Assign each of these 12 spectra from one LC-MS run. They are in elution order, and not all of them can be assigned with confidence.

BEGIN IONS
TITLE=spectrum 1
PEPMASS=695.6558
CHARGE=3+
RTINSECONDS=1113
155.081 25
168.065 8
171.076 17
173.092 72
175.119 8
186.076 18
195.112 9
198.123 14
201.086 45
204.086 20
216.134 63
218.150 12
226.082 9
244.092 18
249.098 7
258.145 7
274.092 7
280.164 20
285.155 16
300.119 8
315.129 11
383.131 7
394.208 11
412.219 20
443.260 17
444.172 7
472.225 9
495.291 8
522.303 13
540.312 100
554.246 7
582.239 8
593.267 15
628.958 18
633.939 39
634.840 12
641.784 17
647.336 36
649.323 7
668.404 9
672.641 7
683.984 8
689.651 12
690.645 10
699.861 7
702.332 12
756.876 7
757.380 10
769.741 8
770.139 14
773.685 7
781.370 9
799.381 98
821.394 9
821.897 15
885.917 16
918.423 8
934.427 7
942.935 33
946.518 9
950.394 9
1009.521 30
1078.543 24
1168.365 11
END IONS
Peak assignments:
  443.260 y4+
  540.312 y5+ +P
  668.404 y6+ +K
  634.840 y11++
  756.876 y13++ +DE
  821.394 y14++ +E
  885.917 y15++ +E
  942.935 y16++ +N
  628.958 y16+++
  201.086 b2+ +AE
  315.129 b3+ +N
  444.172 b4+ +E
  258.145 y2-NH3+
  934.427 y16-NH3++
  173.092 a2+
  689.651 precursor-H2O+++
  394.208 internal PPAQ
  757.380 y13++ isotope
  821.897 y14++ isotope
Sequences that fit: {"AENEEDEHSVNYKPPAQK": "probable, 90%"}
Monoisotopic mass: 2083.9447 Da

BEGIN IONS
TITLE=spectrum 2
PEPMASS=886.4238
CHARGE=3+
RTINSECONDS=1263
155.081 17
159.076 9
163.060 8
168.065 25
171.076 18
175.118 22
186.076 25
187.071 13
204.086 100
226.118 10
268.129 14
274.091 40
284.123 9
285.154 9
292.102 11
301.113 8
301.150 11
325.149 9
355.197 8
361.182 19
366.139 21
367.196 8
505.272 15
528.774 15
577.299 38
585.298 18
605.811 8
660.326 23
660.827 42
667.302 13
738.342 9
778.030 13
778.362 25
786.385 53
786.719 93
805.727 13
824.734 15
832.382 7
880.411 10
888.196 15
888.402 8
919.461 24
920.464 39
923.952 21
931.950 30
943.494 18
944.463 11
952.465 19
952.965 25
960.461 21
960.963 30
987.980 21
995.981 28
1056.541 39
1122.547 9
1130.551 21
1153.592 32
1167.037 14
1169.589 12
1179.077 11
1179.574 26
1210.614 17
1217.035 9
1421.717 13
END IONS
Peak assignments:
  175.118 y1+ +R
  361.182 y3+ +GE
  943.494 y9+
  1056.541 y10+ +P[Oxidation]
  528.774 y10++
  1153.592 y11+ +P
  577.299 y11++
  1210.614 y12+ +G
  605.811 y12++
  931.950 y20++
  960.461 y21++ +G
  995.981 y22++ +A
  1130.551 y25++ +P[Oxidation]GV
  1179.077 y26++ +P
  187.071 b2+ +GE
  301.113 b4+ +GG
  667.302 b8+
  738.342 b9+ +A
  159.076 a2+
  880.411 precursor-H2O+++
  226.118 internal GPA
  268.129 internal GPP[Oxidation]
  284.123 internal GP[Oxidation]P[Oxidation]
  285.154 internal QGV
  325.149 internal GGPP[Oxidation]
  367.196 internal PP[Oxidation]GV
  960.963 y21++ isotope
  1179.574 y26++ isotope
Sequences that fit: {"GEGGPP[Oxidation]GVAGP[Oxidation]P[Oxidation]GGSGPAGPP[Oxidation]GP[Oxidation]QGVKGER": "outside chance, 20%", "GEGGPP[Oxidation]GVAGPP[Oxidation]GGSGP[Oxidation]AGPP[Oxidation]GP[Oxidation]QGVKGER": "outside chance, 15%", "something unlisted": "favoured, 65%"}
Same sequence; the site is what is uncertain.

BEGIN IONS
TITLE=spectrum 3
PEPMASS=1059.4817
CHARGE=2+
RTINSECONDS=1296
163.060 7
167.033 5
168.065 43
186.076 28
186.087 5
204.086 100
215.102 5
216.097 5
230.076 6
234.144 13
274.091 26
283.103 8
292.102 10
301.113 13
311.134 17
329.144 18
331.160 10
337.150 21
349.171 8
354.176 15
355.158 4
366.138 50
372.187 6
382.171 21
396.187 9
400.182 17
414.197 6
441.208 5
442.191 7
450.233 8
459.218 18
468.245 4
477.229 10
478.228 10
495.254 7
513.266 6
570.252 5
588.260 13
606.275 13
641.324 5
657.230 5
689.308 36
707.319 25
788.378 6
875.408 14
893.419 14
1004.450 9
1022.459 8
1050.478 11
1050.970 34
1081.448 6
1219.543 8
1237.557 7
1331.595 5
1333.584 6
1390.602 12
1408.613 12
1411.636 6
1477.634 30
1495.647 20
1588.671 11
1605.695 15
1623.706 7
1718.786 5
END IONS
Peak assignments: nothing assigned
Sequences that fit: none found

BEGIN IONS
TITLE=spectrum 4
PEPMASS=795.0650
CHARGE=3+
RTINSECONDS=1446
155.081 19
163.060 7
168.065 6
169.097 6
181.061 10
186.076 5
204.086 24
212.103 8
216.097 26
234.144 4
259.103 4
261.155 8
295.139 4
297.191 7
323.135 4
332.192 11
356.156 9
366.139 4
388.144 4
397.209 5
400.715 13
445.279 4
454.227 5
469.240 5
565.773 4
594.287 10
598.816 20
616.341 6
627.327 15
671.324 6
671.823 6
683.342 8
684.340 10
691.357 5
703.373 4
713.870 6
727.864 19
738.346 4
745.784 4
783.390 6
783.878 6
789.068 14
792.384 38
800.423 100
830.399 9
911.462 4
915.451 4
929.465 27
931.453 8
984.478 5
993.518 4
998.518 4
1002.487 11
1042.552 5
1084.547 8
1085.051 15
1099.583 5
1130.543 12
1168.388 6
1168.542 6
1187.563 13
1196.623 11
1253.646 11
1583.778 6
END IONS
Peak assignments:
  261.155 y2+ +NK
  332.192 y3+ +A
  445.279 y4+ +I
  616.341 y6+ +GN
  703.373 y7+ +S
  800.423 y8+ +P
  400.715 y8++
  929.465 y9+ +E
  1042.552 y10+ +L
  1099.583 y11+ +G
  1196.623 y12+ +P
  598.816 y12++
  1253.646 y13+ +G
  627.327 y13++
  691.357 y14++ +Q
  998.518 y20++
  1084.547 y22++ +GD
  216.097 b2+ +SQ
  388.144 b4+ +GD
  830.399 b8+
  931.453 b9+ +T
  1002.487 b10+ +A
  1130.543 b11+ +Q
  565.773 b11++
  1187.563 b12+ +G
  594.287 b12++
  671.324 b14++ +PG
  727.864 b15++ +L
  1583.778 b16+ +E
  792.384 b16++
  783.390 y8-NH3+
  911.462 y9-H2O+
  984.478 b10-H2O+
  783.878 b16-NH3++
  789.068 precursor-H2O+++
  155.081 internal GP
  212.103 internal GPG
  259.103 internal SGN
  356.156 internal PSGN
  397.209 internal PGLE
  469.240 internal PSGNI
  671.823 b14++ isotope
  1085.051 y22++ isotope
Sequences that fit: {"SQGDASK[Carbamidomethyl]VTAQGPGLEPSGNIANK": "favoured, 70%", "something unlisted": "outside chance, 30%"}

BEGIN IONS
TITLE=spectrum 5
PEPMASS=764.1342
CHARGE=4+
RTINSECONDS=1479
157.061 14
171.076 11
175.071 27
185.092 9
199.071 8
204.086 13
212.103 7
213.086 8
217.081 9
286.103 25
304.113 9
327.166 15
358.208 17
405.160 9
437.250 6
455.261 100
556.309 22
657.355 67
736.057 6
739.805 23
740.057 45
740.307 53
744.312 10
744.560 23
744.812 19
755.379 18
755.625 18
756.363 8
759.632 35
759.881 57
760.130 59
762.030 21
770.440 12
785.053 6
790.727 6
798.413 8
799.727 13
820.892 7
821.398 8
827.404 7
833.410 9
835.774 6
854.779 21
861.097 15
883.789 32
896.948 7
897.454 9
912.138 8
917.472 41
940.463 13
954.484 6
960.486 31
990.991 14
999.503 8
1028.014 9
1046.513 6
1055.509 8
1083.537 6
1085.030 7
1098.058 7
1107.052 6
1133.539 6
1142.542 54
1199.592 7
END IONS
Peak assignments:
  358.208 y3+ +PNK
  455.261 y4+ +P
  556.309 y5+ +T
  657.355 y6+ +T
  770.440 y7+ +I
  999.503 y9+ +ND
  835.774 y24+++
  854.779 y25+++ +G
  883.789 y26+++ +S
  917.472 y27+++ +T
  960.486 y28+++ +E
  175.071 b2+ +SS
  304.113 b3+ +E
  405.160 b4+ +T
  1028.014 b21++
  1085.030 b22++ +N
  1142.542 b23++ +D
  762.030 b23+++
  799.727 b24+++ +I
  833.410 b25+++ +T
  437.250 y4-H2O+
  157.061 b2-H2O+
  286.103 b3-H2O+
  940.463 b19-NH3++
  990.991 b20-NH3++
  1133.539 b23-H2O++
  759.632 precursor-H2O++++
  759.881 precursor-NH3++++
  199.071 internal SE-H2O
  212.103 internal PN
  217.081 internal SE
  760.130 precursor-NH3++++ isotope
Sequences that fit: {"SSETSGIARPEEGRPVVSGTGNDITTPPNK": "probable, 90%"}
Monoisotopic mass: 3052.5061 Da

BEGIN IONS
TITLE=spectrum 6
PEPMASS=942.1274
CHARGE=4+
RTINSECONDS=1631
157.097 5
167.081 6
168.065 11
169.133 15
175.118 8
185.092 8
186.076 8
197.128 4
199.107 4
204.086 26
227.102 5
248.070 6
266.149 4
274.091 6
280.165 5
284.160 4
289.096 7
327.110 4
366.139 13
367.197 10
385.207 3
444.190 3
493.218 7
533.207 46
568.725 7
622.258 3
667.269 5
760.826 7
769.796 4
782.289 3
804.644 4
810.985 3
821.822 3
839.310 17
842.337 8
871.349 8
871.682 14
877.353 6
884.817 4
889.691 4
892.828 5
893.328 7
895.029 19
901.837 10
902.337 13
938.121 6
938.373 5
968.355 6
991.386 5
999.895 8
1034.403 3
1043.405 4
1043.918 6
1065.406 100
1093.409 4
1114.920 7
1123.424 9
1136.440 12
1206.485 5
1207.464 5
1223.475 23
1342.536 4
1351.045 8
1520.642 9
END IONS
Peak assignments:
  175.118 y1+ +R
  493.218 y4+ +SAC[Carbamidomethyl]
  622.258 y5+ +E
  782.289 y6+ +C[Carbamidomethyl]
  839.310 y7+ +G
  968.355 y8+ +E
  1065.406 y9+ +P
  533.207 y9++
  1136.440 y10+ +A
  568.725 y10++
  1223.475 y11+ +S
  1520.642 y14+ +PSL
  760.826 y14++
  289.096 b2+ +QC[Carbamidomethyl]
  821.822 b14++
  901.837 b15++ +C[Carbamidomethyl]
  999.895 b17++ +PV
  1043.405 b18++ +S
  1123.424 b19++ +C[Carbamidomethyl]
  877.353 b23+++
  1351.045 b24++ +A
  1093.409 b9-NH3+
  769.796 b13-NH3++
  892.828 b15-H2O++
  893.328 b15-NH3++
  991.386 b17-NH3++
  1034.403 b18-H2O++
  1114.920 b19-NH3++
  1342.536 b24-NH3++
  157.097 internal PS-CO
  167.081 internal PS-H2O
  169.133 internal PV-CO
  185.092 internal PS
  197.128 internal PV
  199.107 internal PE-CO
  227.102 internal PE
  248.070 internal SC[Carbamidomethyl]
  266.149 internal PVS-H2O
  284.160 internal PVS
  385.207 internal PSLS
  444.190 internal SC[Carbamidomethyl]PV
  902.337 b15++ isotope
Sequences that fit: {"QC[Carbamidomethyl]PAHSHYELC[Carbamidomethyl]GDSC[Carbamidomethyl]PVSC[Carbamidomethyl]PSLSAPEGC[Carbamidomethyl]ESAC[Carbamidomethyl]R": "probable, 90%"}
Monoisotopic mass: 3764.4841 Da

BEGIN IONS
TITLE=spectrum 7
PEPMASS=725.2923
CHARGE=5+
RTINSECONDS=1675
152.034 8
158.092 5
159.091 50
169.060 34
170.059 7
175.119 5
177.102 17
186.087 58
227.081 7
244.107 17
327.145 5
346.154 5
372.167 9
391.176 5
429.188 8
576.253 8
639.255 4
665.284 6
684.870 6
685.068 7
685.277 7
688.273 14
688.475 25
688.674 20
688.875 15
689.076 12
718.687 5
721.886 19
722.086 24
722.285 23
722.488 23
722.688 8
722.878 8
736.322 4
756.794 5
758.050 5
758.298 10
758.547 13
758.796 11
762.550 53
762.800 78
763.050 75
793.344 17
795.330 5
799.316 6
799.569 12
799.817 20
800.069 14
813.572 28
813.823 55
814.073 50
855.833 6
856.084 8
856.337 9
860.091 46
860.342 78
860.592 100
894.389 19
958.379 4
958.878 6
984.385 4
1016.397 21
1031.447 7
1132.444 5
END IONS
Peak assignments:
  175.119 y1+ +R
  665.284 y5+
  736.322 y6+ +A
  793.344 y7+ +G
  894.389 y8+ +T
  1031.447 y9+ +H
  958.379 y17++
  639.255 y17+++
  1016.397 y26+++
  688.273 y29^5 +WGF
  186.087 b2+ +GQ
  372.167 b3+ +W
  429.188 b4+ +G
  576.253 b5+ +F
  169.060 b2-NH3+
  158.092 a2+
  721.886 precursor-NH3^5
  391.176 internal WGF
  159.091 imm(W)
  688.475 y29^5 isotope
  688.674 y29^5 2nd isotope
  688.875 y29^5 3rd isotope
  722.086 precursor-NH3^5 isotope
  722.285 precursor-NH3^5 2nd isotope
  722.488 precursor-NH3^5 3rd isotope
  958.878 y17++ isotope
Sequences that fit: {"GQWGFPSC[Carbamidomethyl]RPC[Carbamidomethyl]VC[Carbamidomethyl]N[Deamidated]GHADEC[Carbamidomethyl]NTHTGAC[Carbamidomethyl]LGC[Carbamidomethyl]R": "favoured, 75%", "GQWGFPSC[Carbamidomethyl]RPC[Carbamidomethyl]VC[Carbamidomethyl]NGHADEC[Carbamidomethyl]N[Deamidated]THTGAC[Carbamidomethyl]LGC[Carbamidomethyl]R": "outside chance, 10%", "something unlisted": "outside chance, 15%"}
Same sequence; the site is what is uncertain.

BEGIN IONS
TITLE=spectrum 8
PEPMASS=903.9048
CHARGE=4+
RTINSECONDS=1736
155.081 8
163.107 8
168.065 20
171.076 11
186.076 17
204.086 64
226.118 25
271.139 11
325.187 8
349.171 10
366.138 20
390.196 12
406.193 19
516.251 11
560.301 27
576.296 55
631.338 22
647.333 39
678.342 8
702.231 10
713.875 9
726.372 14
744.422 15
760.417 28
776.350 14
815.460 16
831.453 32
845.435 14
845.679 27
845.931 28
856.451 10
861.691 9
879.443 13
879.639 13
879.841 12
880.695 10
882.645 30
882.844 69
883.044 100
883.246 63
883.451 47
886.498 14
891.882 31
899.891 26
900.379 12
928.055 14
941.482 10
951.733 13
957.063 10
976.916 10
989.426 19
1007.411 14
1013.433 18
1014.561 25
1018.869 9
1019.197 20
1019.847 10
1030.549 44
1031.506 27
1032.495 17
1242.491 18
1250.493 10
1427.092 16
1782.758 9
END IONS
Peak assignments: nothing assigned
Sequences that fit: no reliable match

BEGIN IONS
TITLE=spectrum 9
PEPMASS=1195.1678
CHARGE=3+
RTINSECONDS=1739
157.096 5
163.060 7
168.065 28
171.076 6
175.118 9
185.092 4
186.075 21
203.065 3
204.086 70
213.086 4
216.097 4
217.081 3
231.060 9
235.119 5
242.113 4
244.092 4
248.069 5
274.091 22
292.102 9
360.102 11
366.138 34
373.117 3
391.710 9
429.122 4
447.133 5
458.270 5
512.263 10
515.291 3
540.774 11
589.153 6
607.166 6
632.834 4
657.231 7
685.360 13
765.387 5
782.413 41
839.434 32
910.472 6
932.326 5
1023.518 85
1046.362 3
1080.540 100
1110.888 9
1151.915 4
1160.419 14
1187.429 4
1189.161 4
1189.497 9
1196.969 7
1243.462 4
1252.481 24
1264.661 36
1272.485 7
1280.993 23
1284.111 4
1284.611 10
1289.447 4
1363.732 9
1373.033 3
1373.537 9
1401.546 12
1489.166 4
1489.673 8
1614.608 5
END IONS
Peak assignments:
  175.118 y1+ +R
  458.270 y4+ +P[Oxidation]GL
  515.291 y5+ +G
  685.360 y7+ +P[Oxidation]G
  782.413 y8+ +P
  391.710 y8++
  839.434 y9+ +G
  910.472 y10+ +A
  1023.518 y11+ +P[Oxidation]
  512.263 y11++
  1080.540 y12+ +G
  540.774 y12++
  1264.661 y14+ +AL
  632.834 y14++
  1363.732 y15+ +V
  1489.166 y29++
  231.060 b2+ +DD
  360.102 b3+ +E
  447.133 b4+ +S
  607.166 b5+ +C[Carbamidomethyl]
  932.326 b8+ +PDL
  1046.362 b18++
  1110.888 b19++ +E
  1160.419 b20++ +V
  1252.481 b22++ +AL
  1280.993 b23++ +G
  1373.033 b25++ +P[Oxidation]A
  1401.546 b26++ +G
  765.387 y8-NH3+
  429.122 b4-H2O+
  589.153 b5-H2O+
  1151.915 b20-NH3++
  1187.429 b21-NH3++
  1272.485 b23-NH3++
  203.065 a2+
  1189.161 precursor-H2O+++
  1189.497 precursor-NH3+++
  157.096 internal P[Oxidation]A-CO
  171.076 internal GP[Oxidation]
  185.092 internal P[Oxidation]A
  213.086 internal PD
  216.097 internal TN
  217.081 internal ES
  235.119 internal PH
  242.113 internal GP[Oxidation]A
  244.092 internal NE
  248.069 internal SC[Carbamidomethyl]
  373.117 internal C[Carbamidomethyl]PD
  1373.537 b25++ isotope
  1489.673 y29++ isotope
Sequences that fit: {"DDESC[Carbamidomethyl]PDLPHSC[Carbamidomethyl]SC[Carbamidomethyl]SETNEVALGP[Oxidation]AGPP[Oxidation]GGP[Oxidation]GLR": "favoured, 75%", "something unlisted": "outside chance, 25%"}

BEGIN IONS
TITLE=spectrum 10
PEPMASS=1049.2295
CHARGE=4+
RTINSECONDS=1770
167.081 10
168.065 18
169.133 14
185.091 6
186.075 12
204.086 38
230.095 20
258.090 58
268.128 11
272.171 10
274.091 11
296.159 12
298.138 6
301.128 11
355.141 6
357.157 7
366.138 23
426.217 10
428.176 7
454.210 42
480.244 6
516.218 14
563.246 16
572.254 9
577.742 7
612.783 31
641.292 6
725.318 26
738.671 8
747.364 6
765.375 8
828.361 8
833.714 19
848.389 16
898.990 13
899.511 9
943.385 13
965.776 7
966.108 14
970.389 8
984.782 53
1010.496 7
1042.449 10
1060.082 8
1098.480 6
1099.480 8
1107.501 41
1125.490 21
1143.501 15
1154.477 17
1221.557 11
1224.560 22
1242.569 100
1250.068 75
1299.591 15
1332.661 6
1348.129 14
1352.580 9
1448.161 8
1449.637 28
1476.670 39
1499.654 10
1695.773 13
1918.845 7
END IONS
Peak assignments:
  272.171 y2+ +PR
  970.389 y7+
  1154.477 y9+ +PS
  577.742 y9++
  1352.580 y11+ +PT
  1449.637 y12+ +P
  725.318 y12++
  1918.845 y17+
  1107.501 y20++ +PPT
  738.671 y20+++
  1250.068 y23++ +PST
  833.714 y23+++
  1299.591 y24++ +V
  1348.129 y25++ +P
  1476.670 y27++ +PC[Carbamidomethyl]
  984.782 y27+++
  301.128 b2+ +HY
  516.218 b4+ +TN
  828.361 b7+ +PSQ
  943.385 b8+ +D
  1042.449 b9+ +V
  1143.501 b10+ +T
  572.254 b10++
  1242.569 b11+ +V
  1499.654 b13+ +PC[Carbamidomethyl]
  1695.773 b15+ +PV
  848.389 b15++
  1125.490 b10-H2O+
  563.246 b10-H2O++
  1224.560 b11-H2O+
  612.783 b11-H2O++
  167.081 internal PS-H2O
  185.091 internal PS
  230.095 internal PC[Carbamidomethyl]-CO
  258.090 internal PC[Carbamidomethyl]
  296.159 internal TPP
  355.141 internal PC[Carbamidomethyl]P
  357.157 internal VPC[Carbamidomethyl]
  428.176 internal PSQD
  454.210 internal VPC[Carbamidomethyl]P
  480.244 internal PSTPP
Sequences that fit: {"HYTNPSQDVTVPC[Carbamidomethyl]PVPSTPPTPSPSTPPTPSPSC[Carbamidomethyl]C[Carbamidomethyl]H[Carbamidomethyl]PR": "uncertain, 40%", "something unlisted": "uncertain, 60%"}

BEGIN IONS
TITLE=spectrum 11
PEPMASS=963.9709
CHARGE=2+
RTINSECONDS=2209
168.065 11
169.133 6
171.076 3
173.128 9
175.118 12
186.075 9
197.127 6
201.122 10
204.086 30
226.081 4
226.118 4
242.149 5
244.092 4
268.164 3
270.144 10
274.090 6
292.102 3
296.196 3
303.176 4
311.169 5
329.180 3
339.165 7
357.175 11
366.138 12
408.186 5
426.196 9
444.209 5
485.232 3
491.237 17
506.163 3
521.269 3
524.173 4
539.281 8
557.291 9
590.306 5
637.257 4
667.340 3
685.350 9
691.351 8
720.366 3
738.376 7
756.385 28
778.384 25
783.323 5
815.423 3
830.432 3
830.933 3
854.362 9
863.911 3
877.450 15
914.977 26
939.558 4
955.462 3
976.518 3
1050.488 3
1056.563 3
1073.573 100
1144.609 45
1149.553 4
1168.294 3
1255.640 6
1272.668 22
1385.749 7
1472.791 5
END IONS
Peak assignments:
  175.118 y1+ +R
  303.176 y2+ +Q
  491.237 y4+ +GM
  590.306 y5+ +V
  691.351 y6+ +T
  778.384 y7+ +S
  877.450 y8+ +V
  976.518 y9+ +V
  1073.573 y10+ +P
  1144.609 y11+ +A
  1272.668 y12+ +Q
  1385.749 y13+ +L
  1472.791 y14+ +S
  863.911 y16++ +S[Phospho]S
  201.122 b2+ +SL
  783.323 b7+
  854.362 b8+ +A
  1050.488 b10+ +PV
  1149.553 b11+ +V
  1255.640 y12-NH3+
  270.144 b3-H3PO4+
  357.175 b4-H3PO4+
  444.209 b5-H3PO4+
  524.173 b5-H2O+
  557.291 b6-H3PO4+
  637.257 b6-H2O+
  685.350 b7-H3PO4+
  756.385 b8-H3PO4+
  173.128 a2+
  914.977 precursor-H3PO4++
  955.462 precursor-NH3++
  169.133 internal PV-CO
  197.127 internal PV
  242.149 internal LQ
  268.164 internal APV
  296.196 internal PVV
  311.169 internal SLQ-H2O
  329.180 internal SLQ
Sequences that fit: {"SLS[Phospho]SSLQAPVVSTVGMQR": "favoured, 70%", "SLSS[Phospho]SLQAPVVSTVGMQR": "outside chance, 25%"}
Same sequence; the site is what is uncertain.

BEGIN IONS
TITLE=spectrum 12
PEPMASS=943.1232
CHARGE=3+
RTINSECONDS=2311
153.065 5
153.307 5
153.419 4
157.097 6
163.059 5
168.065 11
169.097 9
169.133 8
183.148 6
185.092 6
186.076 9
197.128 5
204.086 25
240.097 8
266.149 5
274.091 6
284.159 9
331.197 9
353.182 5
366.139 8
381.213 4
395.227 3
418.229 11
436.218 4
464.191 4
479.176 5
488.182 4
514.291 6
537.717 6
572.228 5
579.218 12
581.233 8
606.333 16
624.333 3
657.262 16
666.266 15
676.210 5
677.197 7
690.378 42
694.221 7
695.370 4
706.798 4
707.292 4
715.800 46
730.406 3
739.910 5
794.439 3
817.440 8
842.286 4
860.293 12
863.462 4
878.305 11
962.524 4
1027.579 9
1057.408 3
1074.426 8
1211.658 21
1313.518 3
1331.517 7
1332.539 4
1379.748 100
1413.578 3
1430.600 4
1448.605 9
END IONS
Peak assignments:
  331.197 y3+ +PSK
  418.229 y4+ +S
  730.406 y8+
  817.440 y9+ +S
  1027.579 y11+ +PL
  514.291 y11++
  1211.658 y13+ +PS
  606.333 y13++
  1379.748 y15+ +PA
  690.378 y15++
  739.910 y16++ +V
  694.221 b5+
  878.305 b7+ +PS
  1074.426 b9+ +PV
  1448.605 b13+
  157.097 y3-H2O++
  676.210 b5-H2O+
  677.197 b5-NH3+
  860.293 b7-H2O+
  1057.408 b9-NH3+
  1331.517 b12-H2O+
  1430.600 b13-H2O+
  169.097 internal PA
  169.133 internal PV-CO
  185.092 internal PS
  197.128 internal PV
  266.149 internal PAP
  284.159 internal SPV
  353.182 internal PAPS
  381.213 internal PSPV
  395.227 internal PSPL
Sequences that fit: {"QPS[Phospho]WDPSPVSSTVPAPSPLSAAAVSPSK": "probable, 85%", "something unlisted": "outside chance, 15%"}
Monoisotopic mass: 2826.3477 Da

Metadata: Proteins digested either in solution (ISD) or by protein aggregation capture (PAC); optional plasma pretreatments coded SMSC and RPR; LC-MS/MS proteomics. The peptides result from digestion with trypsin. The technique used to fragment the peptides was HCD.